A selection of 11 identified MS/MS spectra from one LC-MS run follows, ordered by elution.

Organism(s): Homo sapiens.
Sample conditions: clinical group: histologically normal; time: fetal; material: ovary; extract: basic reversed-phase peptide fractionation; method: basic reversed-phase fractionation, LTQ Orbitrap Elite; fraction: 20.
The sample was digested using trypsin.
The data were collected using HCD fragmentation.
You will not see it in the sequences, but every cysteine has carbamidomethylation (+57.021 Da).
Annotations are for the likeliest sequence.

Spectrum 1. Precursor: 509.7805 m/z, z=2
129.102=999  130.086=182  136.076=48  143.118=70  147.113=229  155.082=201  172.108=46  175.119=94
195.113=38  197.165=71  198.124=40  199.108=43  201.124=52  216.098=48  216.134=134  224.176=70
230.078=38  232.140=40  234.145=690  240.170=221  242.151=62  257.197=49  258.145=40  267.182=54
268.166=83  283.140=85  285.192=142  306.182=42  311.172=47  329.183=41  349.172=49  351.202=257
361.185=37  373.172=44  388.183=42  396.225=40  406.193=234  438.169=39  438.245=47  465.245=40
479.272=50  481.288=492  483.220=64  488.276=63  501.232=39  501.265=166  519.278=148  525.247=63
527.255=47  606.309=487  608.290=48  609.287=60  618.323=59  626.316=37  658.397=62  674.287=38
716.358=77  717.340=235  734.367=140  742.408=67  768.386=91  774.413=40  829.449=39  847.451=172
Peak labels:
m/z 147.113: y1 +K
m/z 234.145: y2 +S
m/z 349.172: y3 +D
m/z 406.193: y4 +G
m/z 519.278: y5 +L
m/z 606.309: y6 +S
m/z 734.367: y7 +Q
m/z 847.451: y8 +I
m/z 172.108: b1 +(+43.01)-K
m/z 285.192: b2 +I
m/z 129.102: y1-18
m/z 130.086: y1-17
m/z 216.134: y2-18
m/z 388.183: y4-18
m/z 716.358: y7-18
m/z 717.340: y7-17
m/z 829.449: y8-18
m/z 267.182: b2-18
m/z 268.166: b2-17
m/z 396.225: b3-17
m/z 768.386: b7-17
m/z 257.197: a2
m/z 501.265: parent-17^2
m/z 201.124: internal SL
m/z 216.098: internal QS
m/z 242.151: internal IQ
m/z 258.145: internal SLG
m/z 311.172: internal IQS-18
m/z 329.183: internal IQS
m/z 373.172: internal SLGD
Putative peptide: (+43.01)-KIQSLGDSK
Assignment confidence: 99%
Bond coverage: 8 of 8

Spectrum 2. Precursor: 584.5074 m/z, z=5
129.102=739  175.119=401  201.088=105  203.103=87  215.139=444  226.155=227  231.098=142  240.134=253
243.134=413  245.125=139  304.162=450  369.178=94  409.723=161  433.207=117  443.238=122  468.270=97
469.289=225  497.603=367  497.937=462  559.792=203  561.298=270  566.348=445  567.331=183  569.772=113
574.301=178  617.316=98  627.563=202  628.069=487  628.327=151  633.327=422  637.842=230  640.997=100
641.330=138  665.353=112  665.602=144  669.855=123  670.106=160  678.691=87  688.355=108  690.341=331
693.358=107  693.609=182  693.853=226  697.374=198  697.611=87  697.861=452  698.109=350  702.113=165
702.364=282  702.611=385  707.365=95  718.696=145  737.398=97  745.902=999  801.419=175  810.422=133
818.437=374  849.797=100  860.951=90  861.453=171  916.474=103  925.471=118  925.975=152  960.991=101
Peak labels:
m/z 175.119: y1 +R
m/z 304.162: y2 +E
m/z 433.207: y3 +E
m/z 561.298: y4 +K
m/z 690.341: y5 +E
m/z 818.437: y6 +K
m/z 409.723: y6^2
m/z 559.792: y9^2 +NSV
m/z 633.327: y10^2 +F
m/z 697.374: y11^2 +K
m/z 745.902: y12^2 +P
m/z 497.603: y12^3
m/z 810.422: y13^2 +E
m/z 860.951: y14^2 +T
m/z 574.301: y14^3
m/z 925.471: y15^2 +E
m/z 617.316: y15^3
m/z 960.991: y16^2 +A
m/z 640.997: y16^3
m/z 678.691: y17^3 +L
m/z 849.797: y21^3
m/z 243.134: b2 +IE
m/z 628.327: b5 +EKQ
m/z 443.238: b7^2 +KE
m/z 801.419: y6-17
m/z 737.398: y12-17^2
m/z 916.474: y15-18^2
m/z 641.330: b11-18^2
m/z 215.139: a2
m/z 201.088: internal AE
m/z 203.103: internal ET-28
m/z 226.155: internal PK
m/z 231.098: internal ET
m/z 497.937: y12^3 iso1
m/z 861.453: y14^2 iso1
m/z 925.975: y15^2 iso1
Putative peptide: IEEKQKELAETEPKFNSVKEKEER
Assignment confidence: 99%
Bond coverage: 18 of 23

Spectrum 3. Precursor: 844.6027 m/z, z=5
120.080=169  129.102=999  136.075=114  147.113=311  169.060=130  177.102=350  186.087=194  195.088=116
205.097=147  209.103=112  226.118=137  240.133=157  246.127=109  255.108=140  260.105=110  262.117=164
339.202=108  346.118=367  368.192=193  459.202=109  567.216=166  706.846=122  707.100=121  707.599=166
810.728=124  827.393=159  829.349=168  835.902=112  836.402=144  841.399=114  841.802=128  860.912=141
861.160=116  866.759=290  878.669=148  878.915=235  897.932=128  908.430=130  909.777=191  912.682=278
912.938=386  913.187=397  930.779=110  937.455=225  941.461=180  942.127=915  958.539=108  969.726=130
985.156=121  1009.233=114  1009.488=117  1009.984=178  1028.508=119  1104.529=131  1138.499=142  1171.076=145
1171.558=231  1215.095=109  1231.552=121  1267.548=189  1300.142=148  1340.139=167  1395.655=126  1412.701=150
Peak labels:
m/z 147.113: y1 +K
m/z 1171.076: y20^2
m/z 866.759: y23^3 +GLS
m/z 909.777: y24^3 +E
m/z 1412.701: y25^2 +P
m/z 942.127: y25^3
m/z 186.087: b2 +GQ
m/z 346.118: b3 +C
m/z 459.202: b4 +I
m/z 1138.499: b10
m/z 1267.548: b11 +E
m/z 1395.655: b12 +K
m/z 930.779: b25^3
m/z 129.102: y1-18
m/z 169.060: b2-17
m/z 120.080: F immonium
Putative peptide: GQCIIHAENDEKPEGLSPNLNRFLGDRDFNQFSSGEK
Assignment confidence: 90%
Bond coverage: 11 of 36

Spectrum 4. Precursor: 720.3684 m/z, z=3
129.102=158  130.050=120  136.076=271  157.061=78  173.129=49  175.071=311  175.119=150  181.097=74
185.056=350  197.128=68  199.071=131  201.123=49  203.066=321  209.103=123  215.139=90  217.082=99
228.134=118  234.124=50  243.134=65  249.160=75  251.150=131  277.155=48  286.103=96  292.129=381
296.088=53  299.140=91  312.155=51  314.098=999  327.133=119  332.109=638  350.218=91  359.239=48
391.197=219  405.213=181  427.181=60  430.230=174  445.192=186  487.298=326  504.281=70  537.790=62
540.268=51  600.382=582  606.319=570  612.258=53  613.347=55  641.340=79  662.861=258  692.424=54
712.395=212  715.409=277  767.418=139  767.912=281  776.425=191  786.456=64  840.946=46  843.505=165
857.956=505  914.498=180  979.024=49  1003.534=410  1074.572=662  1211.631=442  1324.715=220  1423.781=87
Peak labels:
m/z 175.119: y1 +R
m/z 359.239: y3 +IA
m/z 487.298: y5 +GA
m/z 600.382: y6 +I
m/z 715.409: y7 +D
m/z 843.505: y8 +K
m/z 1003.534: y9 +C
m/z 1074.572: y10 +A
m/z 537.790: y10^2
m/z 1211.631: y11 +H
m/z 606.319: y11^2
m/z 1324.715: y12 +L
m/z 662.861: y12^2
m/z 1423.781: y13 +V
m/z 712.395: y13^2
m/z 776.425: y14^2 +Q
m/z 857.956: y15^2 +Y
m/z 914.498: y16^2 +L
m/z 979.024: y17^2 +E
m/z 203.066: b2 +DS
m/z 332.109: b3 +E
m/z 445.192: b4 +L
m/z 767.418: y14-18^2
m/z 767.912: y14-17^2
m/z 185.056: b2-18
m/z 314.098: b3-18
m/z 427.181: b4-18
m/z 175.071: a2
m/z 199.071: internal SE-18
m/z 209.103: internal HA
m/z 215.139: internal EL-28
m/z 217.082: internal SE
m/z 228.134: internal QV
m/z 243.134: internal EL
m/z 249.160: internal LY-28
m/z 251.150: internal LH
m/z 277.155: internal LY
m/z 292.129: internal YQ
m/z 350.218: internal VLH
m/z 391.197: internal YQV
m/z 405.213: internal LYQ
m/z 504.281: internal LYQV
m/z 136.076: Y immonium
Putative peptide: DSELYQVLHACKDIGAIAR
Assignment confidence: 99%
Bond coverage: 15 of 18

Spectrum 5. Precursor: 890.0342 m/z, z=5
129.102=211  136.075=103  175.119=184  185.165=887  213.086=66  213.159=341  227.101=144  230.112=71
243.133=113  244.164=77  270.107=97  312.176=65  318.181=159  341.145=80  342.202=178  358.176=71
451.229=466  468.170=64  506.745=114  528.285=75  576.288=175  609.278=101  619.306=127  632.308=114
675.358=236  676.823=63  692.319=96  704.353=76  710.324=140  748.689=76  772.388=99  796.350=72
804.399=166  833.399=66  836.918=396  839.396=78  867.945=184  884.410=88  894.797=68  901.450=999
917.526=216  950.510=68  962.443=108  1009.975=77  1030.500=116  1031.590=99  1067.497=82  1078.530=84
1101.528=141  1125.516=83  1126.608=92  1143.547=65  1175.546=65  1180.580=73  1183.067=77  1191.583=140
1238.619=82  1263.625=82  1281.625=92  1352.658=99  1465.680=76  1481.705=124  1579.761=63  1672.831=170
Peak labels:
m/z 175.119: y1 +R
m/z 312.176: y2 +H
m/z 576.288: y4 +TY
m/z 675.358: y5 +V
m/z 804.399: y6 +E
m/z 901.450: y7 +P
m/z 451.229: y7^2
m/z 1030.500: y8 +E
m/z 1101.528: y9 +A
m/z 1672.831: y14
m/z 836.918: y14^2
m/z 1191.583: y20^2
m/z 213.159: b2 +VI
m/z 342.202: b3 +E
m/z 506.745: y8-18^2
m/z 1183.067: y20-17^2
m/z 185.165: a2
m/z 213.086: internal PD
m/z 227.101: internal EP
m/z 243.133: internal IE
m/z 270.107: internal GPD
m/z 341.145: internal PDQ
m/z 358.176: internal PPY
m/z 609.278: internal PPNYH
m/z 710.324: internal PPNYHT
m/z 136.075: Y immonium
Putative peptide: VIESGPDQLNDNEYTKFIPPNYHTPPYLTAEPEVTYHR as its M+1 isotope
Assignment confidence: 85%
Other contenders: something else (confidence 15%)
Bond coverage: 12 of 37

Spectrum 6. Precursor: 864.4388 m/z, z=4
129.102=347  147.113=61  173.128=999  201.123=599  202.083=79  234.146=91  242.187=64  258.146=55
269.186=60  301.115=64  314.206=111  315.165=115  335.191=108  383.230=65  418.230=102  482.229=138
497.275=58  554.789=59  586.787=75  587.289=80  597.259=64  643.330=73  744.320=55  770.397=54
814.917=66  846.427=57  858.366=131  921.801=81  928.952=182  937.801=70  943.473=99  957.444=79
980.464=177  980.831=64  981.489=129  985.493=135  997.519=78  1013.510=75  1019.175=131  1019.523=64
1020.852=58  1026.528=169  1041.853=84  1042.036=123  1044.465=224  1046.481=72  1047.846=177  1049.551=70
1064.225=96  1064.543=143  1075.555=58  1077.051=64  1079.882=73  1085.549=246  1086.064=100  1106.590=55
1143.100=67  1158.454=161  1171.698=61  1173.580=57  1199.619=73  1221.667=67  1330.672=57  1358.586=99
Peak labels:
m/z 147.113: y1 +K
m/z 234.146: y2 +S
m/z 335.191: y3 +T
m/z 482.229: y4 +M(+15.99)
m/z 597.259: y5 +D
m/z 744.320: y6 +F
m/z 858.366: y7 +N
m/z 957.444: y8 +V
m/z 1044.465: y9 +S
m/z 586.787: y10^2 +K
m/z 643.330: y11^2 +L
m/z 980.831: y25^3
m/z 1047.846: y27^3 +SN
m/z 201.123: b2 +SL
m/z 314.206: b3 +L
m/z 1085.549: b19^2
m/z 129.102: y1-18
m/z 418.230: y4-64
m/z 980.464: y9-64
m/z 554.789: y10-64^2
m/z 383.230: b4-18
m/z 497.275: b5-18
m/z 1019.523: b18-17^2
m/z 1077.051: b19-17^2
m/z 173.128: a2
m/z 202.083: internal SN
m/z 242.187: internal LK
m/z 258.146: internal KE
m/z 315.165: internal LSN
m/z 587.289: y10^2 iso1
Putative peptide: SLLSNLDEVKKEREGLENDLKSVNFDM(+15.99)TSK
Assignment confidence: 90%
Bond coverage: 14 of 29

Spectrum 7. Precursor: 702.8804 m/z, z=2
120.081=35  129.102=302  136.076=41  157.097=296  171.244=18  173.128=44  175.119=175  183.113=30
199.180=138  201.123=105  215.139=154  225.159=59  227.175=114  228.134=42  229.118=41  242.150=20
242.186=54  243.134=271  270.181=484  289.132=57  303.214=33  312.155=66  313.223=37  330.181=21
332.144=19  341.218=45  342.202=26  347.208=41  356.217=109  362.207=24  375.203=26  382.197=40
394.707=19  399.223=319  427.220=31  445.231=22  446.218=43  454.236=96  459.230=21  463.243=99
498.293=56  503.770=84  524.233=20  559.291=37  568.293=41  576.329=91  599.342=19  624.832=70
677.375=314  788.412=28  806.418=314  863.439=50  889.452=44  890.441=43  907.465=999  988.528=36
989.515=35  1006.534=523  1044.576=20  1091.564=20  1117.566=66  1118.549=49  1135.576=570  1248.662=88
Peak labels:
m/z 175.119: y1 +R
m/z 303.214: y2 +K
m/z 463.243: y3 +C
m/z 576.329: y4 +I
m/z 677.375: y5 +T
m/z 806.418: y6 +E
m/z 907.465: y7 +T
m/z 454.236: y7^2
m/z 1006.534: y8 +V
m/z 503.770: y8^2
m/z 1135.576: y9 +E
m/z 568.293: y9^2
m/z 1248.662: y10 +I
m/z 624.832: y10^2
m/z 157.097: b1 +(+43.01)-L
m/z 270.181: b2 +I
m/z 399.223: b3 +E
m/z 498.293: b4 +V
m/z 599.342: b5 +T
m/z 446.218: y3-17
m/z 788.412: y6-18
m/z 394.707: y6-18^2
m/z 889.452: y7-18
m/z 890.441: y7-17
m/z 445.231: y7-18^2
m/z 988.528: y8-18
m/z 989.515: y8-17
m/z 1117.566: y9-18
m/z 1118.549: y9-17
m/z 559.291: y9-18^2
m/z 129.102: a1
m/z 242.186: a2
m/z 173.128: internal VT-28
m/z 183.113: internal VT-18
m/z 201.123: internal VT
m/z 215.139: internal TI
m/z 229.118: internal EV
m/z 243.134: internal IE
m/z 289.132: internal CK
m/z 332.144: internal TET
m/z 342.202: internal IEV
Putative peptide: (+43.01)-LIEVTETICKR
Assignment confidence: 99%
Bond coverage: 10 of 10

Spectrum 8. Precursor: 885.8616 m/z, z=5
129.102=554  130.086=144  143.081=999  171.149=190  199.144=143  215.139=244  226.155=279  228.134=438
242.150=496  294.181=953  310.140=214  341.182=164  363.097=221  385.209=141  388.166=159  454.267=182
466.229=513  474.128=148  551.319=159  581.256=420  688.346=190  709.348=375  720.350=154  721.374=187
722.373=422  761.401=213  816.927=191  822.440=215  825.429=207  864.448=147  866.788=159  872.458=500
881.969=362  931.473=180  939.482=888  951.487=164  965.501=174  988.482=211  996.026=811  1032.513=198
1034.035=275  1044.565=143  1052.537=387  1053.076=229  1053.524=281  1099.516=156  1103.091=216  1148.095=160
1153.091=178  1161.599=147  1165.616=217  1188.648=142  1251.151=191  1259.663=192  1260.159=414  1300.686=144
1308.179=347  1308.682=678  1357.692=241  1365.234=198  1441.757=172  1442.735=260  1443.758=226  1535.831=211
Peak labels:
m/z 294.181: y2 +FK
m/z 466.229: y4 +GD
m/z 581.256: y5 +D
m/z 709.348: y6 +K
m/z 822.440: y7 +I
m/z 951.487: y8 +E
m/z 1052.537: y9 +T
m/z 1165.616: y10 +I
m/z 761.401: y13^2 +NNK
m/z 825.429: y14^2 +Q
m/z 881.969: y15^2 +L
m/z 939.482: y16^2 +D
m/z 996.026: y17^2 +L
m/z 1103.091: y19^2 +TL
m/z 1259.663: y22^2 +PDT
m/z 1308.179: y23^2 +P
m/z 872.458: y23^3
m/z 143.081: b1 +(+43.01)-V
m/z 242.150: b2 +V
m/z 1357.692: b12
m/z 1161.599: b21^2
m/z 129.102: y1-18
m/z 130.086: y1-17
m/z 1251.151: y22-17^2
m/z 1443.758: b26-18^2
m/z 215.139: internal TL
m/z 226.155: internal PK
m/z 228.134: internal VQ
m/z 310.140: internal PPD
m/z 341.182: internal PKD
m/z 363.097: internal CSD
m/z 388.166: internal VQC
m/z 454.267: internal PKDL
m/z 551.319: internal PKDLP
m/z 1260.159: y22^2 iso1
m/z 1308.682: y23^2 iso1
Putative peptide: (+43.01)-VVQCSDLGLDKVPKDLPPDTTLLDLQNNKITEIKDGDFK
Assignment confidence: 99%
Bond coverage: 20 of 38

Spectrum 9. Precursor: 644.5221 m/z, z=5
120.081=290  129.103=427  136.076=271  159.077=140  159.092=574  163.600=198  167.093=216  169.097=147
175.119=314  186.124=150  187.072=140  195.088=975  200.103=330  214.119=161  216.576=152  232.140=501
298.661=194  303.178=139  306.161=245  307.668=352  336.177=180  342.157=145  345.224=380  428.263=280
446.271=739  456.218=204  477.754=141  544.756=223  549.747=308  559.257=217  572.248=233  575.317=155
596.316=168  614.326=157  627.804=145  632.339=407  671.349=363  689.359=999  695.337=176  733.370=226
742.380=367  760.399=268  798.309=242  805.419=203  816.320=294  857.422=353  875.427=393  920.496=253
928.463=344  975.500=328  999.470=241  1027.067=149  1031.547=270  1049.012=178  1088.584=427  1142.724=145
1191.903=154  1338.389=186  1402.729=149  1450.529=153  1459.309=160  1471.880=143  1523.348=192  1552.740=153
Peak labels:
m/z 175.119: y1 +R
m/z 232.140: y2 +G
m/z 345.224: y3 +L
m/z 446.271: y4 +T
m/z 575.317: y5 +E
m/z 632.339: y6 +G
m/z 689.359: y7 +G
m/z 760.399: y8 +A
m/z 875.427: y9 +D
m/z 195.088: b2 +GH
m/z 342.157: b3 +F
m/z 572.248: b5 +TE
m/z 816.320: b7 +ED
m/z 428.263: y4-18
m/z 614.326: y6-18
m/z 307.668: y6-18^2
m/z 671.349: y7-18
m/z 336.177: y7-18^2
m/z 742.380: y8-18
m/z 857.422: y9-18
m/z 798.309: b7-18
m/z 549.747: b10-18^2
m/z 1049.012: b19-18^2
m/z 167.093: a2
m/z 159.077: internal DA-28
m/z 186.124: internal GK
m/z 187.072: internal DA
m/z 214.119: internal VN
m/z 120.081: F immonium
m/z 159.092: W immonium
Putative peptide: GHFTEEDKATITSLWGKVNVEDAGGETLGR as its M+1 isotope
Assignment confidence: 90%
Bond coverage: 13 of 29

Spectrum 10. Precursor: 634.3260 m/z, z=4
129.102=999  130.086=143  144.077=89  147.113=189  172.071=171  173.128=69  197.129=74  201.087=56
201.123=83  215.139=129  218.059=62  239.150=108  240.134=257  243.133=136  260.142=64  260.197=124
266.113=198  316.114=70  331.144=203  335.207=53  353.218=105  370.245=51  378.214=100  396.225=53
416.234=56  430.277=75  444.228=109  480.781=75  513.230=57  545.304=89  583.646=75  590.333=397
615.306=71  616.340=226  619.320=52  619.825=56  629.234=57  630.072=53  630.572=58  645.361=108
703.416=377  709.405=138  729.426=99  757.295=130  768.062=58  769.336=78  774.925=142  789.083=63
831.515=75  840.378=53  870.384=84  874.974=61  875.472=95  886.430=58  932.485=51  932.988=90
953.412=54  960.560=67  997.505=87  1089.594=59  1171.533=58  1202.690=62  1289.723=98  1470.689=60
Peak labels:
m/z 147.113: y1 +K
m/z 260.197: y2 +L
m/z 590.333: y5 +GCL
m/z 703.416: y6 +I
m/z 831.515: y7 +K
m/z 960.560: y8 +E
m/z 480.781: y8^2
m/z 1089.594: y9 +E
m/z 545.304: y9^2
m/z 1202.690: y10 +L
m/z 1289.723: y11 +S
m/z 645.361: y11^2
m/z 709.405: y12^2 +K
m/z 774.925: y13^2 +M
m/z 874.974: y15^2 +AE
m/z 583.646: y15^3
m/z 932.485: y16^2 +D
m/z 172.071: b1 +(+43.01)-Q
m/z 129.102: y1-18
m/z 130.086: y1-17
m/z 396.225: b3-17
m/z 769.336: b6-17
m/z 840.378: b7-17
m/z 144.077: a1
m/z 630.072: parent-17^4
m/z 316.114: internal EDA
m/z 331.144: internal IGC
m/z 444.228: internal IGCL
m/z 875.472: y15^2 iso1
m/z 932.988: y16^2 iso1
Putative peptide: (+43.01)-QKLEEDAEMKSLEEKIGCLLK
Assignment confidence: 99%
Bond coverage: 14 of 20

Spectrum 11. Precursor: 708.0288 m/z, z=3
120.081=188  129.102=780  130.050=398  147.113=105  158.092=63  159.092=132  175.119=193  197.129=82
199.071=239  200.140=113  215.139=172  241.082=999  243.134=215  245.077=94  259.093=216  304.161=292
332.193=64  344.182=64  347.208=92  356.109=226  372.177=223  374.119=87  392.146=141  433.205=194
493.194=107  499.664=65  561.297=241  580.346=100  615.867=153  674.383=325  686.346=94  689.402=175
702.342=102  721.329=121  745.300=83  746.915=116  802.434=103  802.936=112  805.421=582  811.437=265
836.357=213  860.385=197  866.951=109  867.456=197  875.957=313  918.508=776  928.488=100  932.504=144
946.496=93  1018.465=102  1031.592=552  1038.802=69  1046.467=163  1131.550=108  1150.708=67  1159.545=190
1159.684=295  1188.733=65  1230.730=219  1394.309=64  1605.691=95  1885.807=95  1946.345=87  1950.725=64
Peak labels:
m/z 175.119: y1 +R
m/z 304.161: y2 +E
m/z 433.205: y3 +E
m/z 561.297: y4 +K
m/z 674.383: y5 +L
m/z 805.421: y6 +M
m/z 918.508: y7 +L
m/z 1031.592: y8 +I
m/z 1159.684: y9 +K
m/z 580.346: y9^2
m/z 1230.730: y10 +A
m/z 615.867: y10^2
m/z 689.402: y11^2 +F
m/z 746.915: y12^2 +D
m/z 811.437: y13^2 +E
m/z 875.957: y14^2 +E
m/z 932.504: y15^2 +L
m/z 130.050: b1 +(+42.01)-S
m/z 259.093: b2 +E
m/z 372.177: b3 +L
m/z 158.092: y1-17
m/z 802.434: y13-18^2
m/z 866.951: y14-18^2
m/z 241.082: b2-18
m/z 344.182: a3
m/z 200.140: internal AK
m/z 215.139: internal EL-28
m/z 243.134: internal EL
m/z 245.077: internal ED
m/z 347.208: internal FAK
m/z 356.109: internal EED-18
m/z 374.119: internal EED
m/z 392.146: internal EDF
m/z 120.081: F immonium
m/z 802.936: y13-18^2 iso1
m/z 867.456: y14-18^2 iso1
Putative peptide: (+42.01)-SELEEDFAKILMLKEER
Assignment confidence: 99%
Bond coverage: 16 of 16